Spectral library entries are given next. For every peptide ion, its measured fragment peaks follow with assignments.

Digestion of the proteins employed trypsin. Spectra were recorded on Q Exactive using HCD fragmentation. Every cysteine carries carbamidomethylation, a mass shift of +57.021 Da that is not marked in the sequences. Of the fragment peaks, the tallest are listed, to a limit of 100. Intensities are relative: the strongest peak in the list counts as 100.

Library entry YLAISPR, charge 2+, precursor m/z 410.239
60.369 2
70.066 5 Imm-P
72.081 3
74.060 1
84.081 2
86.097 35 Imm-L/I
110.071 2
115.087 1
120.081 46
129.102 2
130.086 3
136.076 100 Imm-Y
147.044 2
147.113 6
155.117 1
157.133 6 int(LA-CO)
158.092 2 y1-NH3
175.119 9 y1
176.082 1
177.102 3
185.128 3 int(LA)
200.103 1
205.097 4
212.139 2
221.103 7
240.134 1
246.156 2
246.181 2
248.085 2
249.098 16
249.159 56 a2
255.145 12 y2-NH3
270.181 2
272.171 4 y2
277.154 15 b2
317.218 4
324.166 1
342.176 5 y3-NH3
348.166 4
348.191 3 b3
359.203 9 y3
359.239 5
371.229 1
416.286 3
428.249 3
472.287 13 y4
472.323 7
515.354 2
543.324 56 y5
571.393 5
655.413 2
656.408 8 y6
673.423 4
Certainty: confident

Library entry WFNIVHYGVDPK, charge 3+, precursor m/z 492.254
110.071 29 Imm-H
115.054 3
116.071 2
117.057 2
118.065 1
120.081 12 Imm-F
129.102 29 y1-H2O
130.065 17
130.086 10 y1-NH3
132.081 22
136.075 9 Imm-Y
142.065 2
144.081 2
147.113 30 y1
159.091 53 Imm-W
160.076 2
166.061 2
170.060 56
175.119 1
181.133 1
187.086 2
200.139 6 int(NI-CO)
201.123 1
209.128 4
209.139 2 int(VH-CO)
217.097 2
220.108 2
221.092 2 int(YG)
226.155 18 y2-H2O
227.139 3 y2-NH3
228.134 4 int(NI)
232.112 2
234.127 12
237.134 7 int(VH)
244.111 5
244.165 100 y2
245.092 1
247.122 1
261.138 5
262.118 10 int(FN)
273.134 3 int(HY-CO)
289.133 20
301.129 8 int(HY)
306.159 10 a2
317.128 6
327.202 2 int(NIV)
334.154 4 b2
344.139 3
350.218 2 int(IVH)
358.150 1 int(HYG)
375.202 4 int(FNI)
386.147 2
390.694 2 b6-NH3++
391.195 2
400.197 2 int(VHY)
414.144 4
431.171 3 b3-NH3
435.187 5 int(YGVD)
436.266 1
448.197 1 b3
457.217 3 int(VHYG)
464.261 5 int(NIVH)
500.736 2 b8-NH3++
515.281 2 y5
516.257 1
544.254 3 b4-NH3
566.308 1
572.245 19
583.334 2
599.329 1
608.287 1
611.330 3
627.322 2
671.314 6
678.345 2 y6
681.299 1
684.347 1
752.386 2
774.392 3
780.376 1 b6-NH3
784.397 3
815.402 2 y7
898.440 5
914.469 2 y8
1045.509 6
Certainty: confident